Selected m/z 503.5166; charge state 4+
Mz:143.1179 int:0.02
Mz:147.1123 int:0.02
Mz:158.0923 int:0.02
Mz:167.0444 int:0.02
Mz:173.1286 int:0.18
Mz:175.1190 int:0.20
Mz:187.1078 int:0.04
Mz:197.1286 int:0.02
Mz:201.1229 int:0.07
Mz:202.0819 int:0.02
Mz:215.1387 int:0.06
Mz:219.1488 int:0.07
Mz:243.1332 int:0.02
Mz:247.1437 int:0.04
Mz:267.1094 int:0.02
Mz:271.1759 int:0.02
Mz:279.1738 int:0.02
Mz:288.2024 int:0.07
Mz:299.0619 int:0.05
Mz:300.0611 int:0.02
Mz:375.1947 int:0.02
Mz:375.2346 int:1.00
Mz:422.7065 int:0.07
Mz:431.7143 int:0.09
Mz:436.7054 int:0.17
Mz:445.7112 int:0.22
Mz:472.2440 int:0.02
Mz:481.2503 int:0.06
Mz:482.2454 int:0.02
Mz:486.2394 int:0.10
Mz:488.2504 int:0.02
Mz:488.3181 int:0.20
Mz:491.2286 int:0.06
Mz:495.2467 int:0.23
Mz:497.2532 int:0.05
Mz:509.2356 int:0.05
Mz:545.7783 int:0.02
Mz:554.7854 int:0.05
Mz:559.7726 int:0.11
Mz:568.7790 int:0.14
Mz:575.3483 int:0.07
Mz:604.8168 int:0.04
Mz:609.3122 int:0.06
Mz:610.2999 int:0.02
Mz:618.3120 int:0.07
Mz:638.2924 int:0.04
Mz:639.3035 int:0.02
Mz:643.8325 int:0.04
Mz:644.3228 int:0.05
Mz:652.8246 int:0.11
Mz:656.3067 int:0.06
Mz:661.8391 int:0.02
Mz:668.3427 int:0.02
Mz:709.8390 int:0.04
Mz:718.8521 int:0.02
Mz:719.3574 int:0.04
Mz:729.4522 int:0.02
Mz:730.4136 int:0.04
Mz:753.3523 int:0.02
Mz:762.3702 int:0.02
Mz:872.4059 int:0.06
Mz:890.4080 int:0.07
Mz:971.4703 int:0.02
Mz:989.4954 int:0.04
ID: ELEHFPHVFVSNSLSIR, probability 99%
Modified residues: none
Molecular formula: C92H139N25O26
Error: +2.5 ppm
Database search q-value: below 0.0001
Protein match: LysR family transcriptional regulator (B9G79_16200, A0A1Z3NBZ8)
Order taken from the database: E1-L2, E3-H4
Interpreted peaks:
Mz:143.1179 int:0.02 annotation:none
Mz:147.1123 int:0.02 annotation:none
Mz:158.0923 int:0.02 annotation:y1-NH3+
Mz:167.0444 int:0.02 annotation:none
Mz:173.1286 int:0.18 annotation:SL-CO internal
Mz:175.1190 int:0.20 annotation:y1+
Mz:187.1078 int:0.04 annotation:VS internal
Mz:197.1286 int:0.02 annotation:none
Mz:201.1229 int:0.07 annotation:SL internal
Mz:202.0819 int:0.02 annotation:SN internal
Mz:215.1387 int:0.06 annotation:a2+
Mz:219.1488 int:0.07 annotation:VF-CO internal
Mz:243.1332 int:0.02 annotation:b2+
Mz:247.1437 int:0.04 annotation:VF internal
Mz:267.1094 int:0.02 annotation:EH internal
Mz:271.1759 int:0.02 annotation:y2-NH3+
Mz:279.1738 int:0.02 annotation:y5-H2O++
Mz:288.2024 int:0.07 annotation:y2+
Mz:299.0619 int:0.05 annotation:none
Mz:300.0611 int:0.02 annotation:none
Mz:375.1947 int:0.02 annotation:none
Mz:375.2346 int:1.00 annotation:y3+
Mz:422.7065 int:0.07 annotation:none
Mz:431.7143 int:0.09 annotation:none
Mz:436.7054 int:0.17 annotation:b7-H2O++
Mz:445.7112 int:0.22 annotation:b7++
Mz:472.2440 int:0.02 annotation:none
Mz:481.2503 int:0.06 annotation:none
Mz:482.2454 int:0.02 annotation:none
Mz:486.2394 int:0.10 annotation:b8-H2O++
Mz:488.2504 int:0.02 annotation:none
Mz:488.3181 int:0.20 annotation:y4+
Mz:491.2286 int:0.06 annotation:b4-H2O+
Mz:495.2467 int:0.23 annotation:b8++
Mz:497.2532 int:0.05 annotation:none
Mz:509.2356 int:0.05 annotation:b4+
Mz:545.7783 int:0.02 annotation:none
Mz:554.7854 int:0.05 annotation:none
Mz:559.7726 int:0.11 annotation:b9-H2O++
Mz:568.7790 int:0.14 annotation:b9++
Mz:575.3483 int:0.07 annotation:y5+
Mz:604.8168 int:0.04 annotation:none
Mz:609.3122 int:0.06 annotation:b10-H2O++
Mz:610.2999 int:0.02 annotation:none
Mz:618.3120 int:0.07 annotation:b10++
Mz:638.2924 int:0.04 annotation:b5-H2O+
Mz:639.3035 int:0.02 annotation:none
Mz:643.8325 int:0.04 annotation:none
Mz:644.3228 int:0.05 annotation:none
Mz:652.8246 int:0.11 annotation:b11-H2O++
Mz:656.3067 int:0.06 annotation:b5+
Mz:661.8391 int:0.02 annotation:b11++
Mz:668.3427 int:0.02 annotation:none
Mz:709.8390 int:0.04 annotation:b12-H2O++
Mz:718.8521 int:0.02 annotation:b12++
Mz:719.3574 int:0.04 annotation:none
Mz:729.4522 int:0.02 annotation:none
Mz:730.4136 int:0.04 annotation:none
Mz:753.3523 int:0.02 annotation:b6+
Mz:762.3702 int:0.02 annotation:b13++
Mz:872.4059 int:0.06 annotation:b7-H2O+
Mz:890.4080 int:0.07 annotation:b7+
Mz:971.4703 int:0.02 annotation:b8-H2O+
Mz:989.4954 int:0.04 annotation:b8+

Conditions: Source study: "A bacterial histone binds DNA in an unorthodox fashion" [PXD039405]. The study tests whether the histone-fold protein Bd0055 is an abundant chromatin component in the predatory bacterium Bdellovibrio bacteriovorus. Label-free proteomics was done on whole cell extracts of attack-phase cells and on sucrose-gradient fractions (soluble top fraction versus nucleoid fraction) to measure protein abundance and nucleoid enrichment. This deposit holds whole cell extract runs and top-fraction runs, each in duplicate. Experimental condition: organism: Bdellovibrio bacteriovorus; material: cells; extract: whole cell extract; method: Q Exactive, HCD, 120 min gradient. Proteolysis: trypsin. The technique used to fragment the peptides was HCD.